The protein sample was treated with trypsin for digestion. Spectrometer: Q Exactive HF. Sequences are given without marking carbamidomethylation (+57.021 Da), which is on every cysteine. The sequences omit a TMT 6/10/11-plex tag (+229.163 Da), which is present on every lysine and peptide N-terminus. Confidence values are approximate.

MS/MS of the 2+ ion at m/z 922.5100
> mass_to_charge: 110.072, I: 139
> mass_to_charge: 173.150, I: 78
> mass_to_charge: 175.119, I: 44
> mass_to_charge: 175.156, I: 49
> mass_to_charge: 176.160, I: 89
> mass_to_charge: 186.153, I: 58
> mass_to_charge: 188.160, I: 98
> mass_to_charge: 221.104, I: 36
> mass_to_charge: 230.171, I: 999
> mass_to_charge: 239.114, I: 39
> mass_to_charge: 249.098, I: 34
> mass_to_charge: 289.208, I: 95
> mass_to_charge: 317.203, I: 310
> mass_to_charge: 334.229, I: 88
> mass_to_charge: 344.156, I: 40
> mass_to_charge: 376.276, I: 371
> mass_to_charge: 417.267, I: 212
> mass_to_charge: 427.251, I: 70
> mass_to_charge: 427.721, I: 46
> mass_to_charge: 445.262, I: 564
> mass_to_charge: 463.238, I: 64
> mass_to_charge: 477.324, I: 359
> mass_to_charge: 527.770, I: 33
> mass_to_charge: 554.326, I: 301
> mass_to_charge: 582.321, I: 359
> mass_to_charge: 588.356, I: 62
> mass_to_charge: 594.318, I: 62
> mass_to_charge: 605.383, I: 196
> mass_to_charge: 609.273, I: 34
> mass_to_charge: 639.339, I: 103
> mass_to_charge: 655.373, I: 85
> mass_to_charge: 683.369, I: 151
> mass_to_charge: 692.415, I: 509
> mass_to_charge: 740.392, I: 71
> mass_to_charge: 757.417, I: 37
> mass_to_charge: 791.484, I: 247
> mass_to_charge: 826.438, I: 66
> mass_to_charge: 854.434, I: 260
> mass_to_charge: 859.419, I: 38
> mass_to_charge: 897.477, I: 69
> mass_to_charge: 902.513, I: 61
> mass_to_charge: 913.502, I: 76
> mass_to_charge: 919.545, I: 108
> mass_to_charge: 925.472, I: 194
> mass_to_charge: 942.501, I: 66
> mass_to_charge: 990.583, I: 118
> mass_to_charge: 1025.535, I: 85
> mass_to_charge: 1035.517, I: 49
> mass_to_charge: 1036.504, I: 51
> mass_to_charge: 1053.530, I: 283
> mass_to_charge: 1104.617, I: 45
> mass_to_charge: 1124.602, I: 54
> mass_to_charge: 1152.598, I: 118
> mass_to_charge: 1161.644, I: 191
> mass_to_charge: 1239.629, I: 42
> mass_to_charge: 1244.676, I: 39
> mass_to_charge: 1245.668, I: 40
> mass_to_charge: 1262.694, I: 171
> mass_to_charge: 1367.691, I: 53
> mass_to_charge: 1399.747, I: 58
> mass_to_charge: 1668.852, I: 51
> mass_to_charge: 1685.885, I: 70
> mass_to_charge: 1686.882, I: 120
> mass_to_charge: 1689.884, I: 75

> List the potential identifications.
SQHTGNAQVSQTK
Reliability: 99%

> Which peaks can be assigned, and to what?
imm(H) (110.072) | int HT-H2O (221.104) | intact tag (230.171) | int HT (239.114) | a(1) (289.208) | b(1) (317.203) | int TGNA (344.156) | y(1) (376.276) | a(2) (417.267) | b(2)-H2O (427.251) | b(6)(2+) (427.721) | b(2) (445.262) | b(7)(2+) (463.238) | y(2) (477.324) | a(3) (554.326) | b(3) (582.321) | y(3)-NH3 (588.356) | y(3) (605.383) | a(4) (655.373) | b(4) (683.369) | y(4) (692.415) | b(5) (740.392) | y(5) (791.484) | a(6) (826.438) | b(6) (854.434) | a(7) (897.477) | y(6)-NH3 (902.513) | precursor-H2O(2+) (913.502) | y(6) (919.545) | b(7) (925.472) | y(7) (990.583) | a(8) (1025.535) | b(8)-H2O (1035.517) | b(8)-NH3 (1036.504) | b(8) (1053.530) | y(8) (1104.617) | a(9) (1124.602) | b(9) (1152.598) | y(9) (1161.644) | b(10) (1239.629) | y(10)-H2O (1244.676) | y(10)-NH3 (1245.668) | y(10) (1262.694) | b(11) (1367.691) | y(11) (1399.747)

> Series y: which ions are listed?
y1, y2, y3, y4, y5, y6, y7, y8, y9, y10 and y11.